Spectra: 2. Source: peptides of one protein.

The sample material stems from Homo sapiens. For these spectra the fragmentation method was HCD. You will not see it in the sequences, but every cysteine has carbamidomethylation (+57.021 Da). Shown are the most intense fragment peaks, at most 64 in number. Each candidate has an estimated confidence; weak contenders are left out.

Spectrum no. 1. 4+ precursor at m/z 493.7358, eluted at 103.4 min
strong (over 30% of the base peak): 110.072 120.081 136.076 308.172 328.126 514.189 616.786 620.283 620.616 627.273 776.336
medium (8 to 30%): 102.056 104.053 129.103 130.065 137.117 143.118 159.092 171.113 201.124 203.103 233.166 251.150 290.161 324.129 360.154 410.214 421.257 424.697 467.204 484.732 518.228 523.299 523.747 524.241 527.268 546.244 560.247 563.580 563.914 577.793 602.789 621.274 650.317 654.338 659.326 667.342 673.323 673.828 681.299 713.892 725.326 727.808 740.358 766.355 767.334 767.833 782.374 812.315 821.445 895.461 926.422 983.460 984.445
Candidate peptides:
  LGIHPSSCHGWILGEHGD | 99%
Annotation: {"E immonium": 102.06, "H immonium": 110.07, "a2": 143.12, "W immonium": 159.09, "b2": 171.11, "int IH": 251.15, "int GIH": 308.17, "int GEH": 324.13, "y3": 328.13, "b4": 421.26, "y5": 514.19, "b10++": 523.75, "y15+++": 563.58, "y15+++ M+1": 563.91, "b11++": 616.79, "y17+++": 620.28, "y17+++ M+1": 620.62, "y6": 627.27, "b12++": 673.32, "b12++ M+1": 673.83, "y13++": 727.81, "y7": 740.36, "y14-H2O++": 767.33, "y14-H2O++ M+1": 767.83, "y14++": 776.34, "y9": 983.46}

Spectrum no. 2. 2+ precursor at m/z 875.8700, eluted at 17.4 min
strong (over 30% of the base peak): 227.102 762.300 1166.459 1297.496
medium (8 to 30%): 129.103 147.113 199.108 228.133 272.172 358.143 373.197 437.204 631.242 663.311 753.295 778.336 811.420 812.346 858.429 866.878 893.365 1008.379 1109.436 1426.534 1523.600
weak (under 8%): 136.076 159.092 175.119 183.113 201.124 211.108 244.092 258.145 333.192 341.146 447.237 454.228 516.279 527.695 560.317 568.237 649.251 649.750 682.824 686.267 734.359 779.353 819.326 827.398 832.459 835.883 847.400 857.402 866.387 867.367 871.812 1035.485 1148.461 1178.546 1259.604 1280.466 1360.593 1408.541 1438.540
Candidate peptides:
  LNPEMGTDN[Deamidated]DSENWK | 99%
Annotation: {"y1-H2O": 129.10, "y1": 147.11, "W immonium": 159.09, "int PE-CO": 199.11, "b2-NH3": 211.11, "int PE": 227.10, "b2": 228.13, "int EN": 244.09, "y2": 333.19, "int NPE": 341.15, "int PEM": 358.14, "b4-NH3": 437.20, "y3": 447.24, "b4": 454.23, "b5-NH3": 568.24, "int PEMGTD": 631.24, "y11++": 649.25, "y11++ M+1": 649.75, "y5": 663.31, "y13-H2O++": 753.30, "y13++": 762.30, "y6": 778.34, "y14++": 819.33, "y7": 893.37, "y8": 1008.38, "y9": 1109.44, "y10-H2O": 1148.46, "y10": 1166.46, "y11-NH3": 1280.47, "y11": 1297.50, "y12-H2O": 1408.54, "y12": 1426.53, "y13": 1523.60}

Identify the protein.
L-lactate dehydrogenase B chain (LDHB, P07195).

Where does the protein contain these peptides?
LGIHPSSCHGWILGEHGD (179-196), LNPEMGTDNDSENWK (215-229).

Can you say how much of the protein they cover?
They account for 33 of the protein's 334 residues (10%).